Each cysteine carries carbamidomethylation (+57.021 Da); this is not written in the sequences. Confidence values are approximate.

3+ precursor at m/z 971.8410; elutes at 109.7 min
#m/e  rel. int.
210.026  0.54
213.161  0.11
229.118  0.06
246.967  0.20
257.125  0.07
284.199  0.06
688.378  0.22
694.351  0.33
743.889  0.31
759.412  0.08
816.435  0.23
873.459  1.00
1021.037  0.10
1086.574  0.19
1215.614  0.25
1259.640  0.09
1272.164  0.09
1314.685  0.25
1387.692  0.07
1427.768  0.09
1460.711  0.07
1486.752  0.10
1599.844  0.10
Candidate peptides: {"LVAESMSKDLGQQVIVENVGGAGGTLGAGR": "strong"}
Chemical formula: C122H209N37O43S
Theoretical neutral mass: 2912.5026 Da
Matched intensity: 80%
Bond coverage: 12 of 29
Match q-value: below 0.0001
Measured neutral mass: 2912.501 Da
Stretches of unproven order: L1-V2, E4-Q12, N18-V19, G23-R30
Interpreted peaks:
mz,ion
873.459,y11
694.351,b13++
743.889,b14++
1314.685,y15
1215.614,y14
816.435,y10
688.378,y8
1086.574,y13
213.161,b2
1599.844,b15
1021.037,b19++
1486.752,b14
1427.768,y16
1259.640,b12
759.412,y9
257.125,internal QQ
1387.692,b13
284.199,b3
229.118,internal DL

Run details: Digestion was done with trypsin. Analysis was carried out on Q Exactive.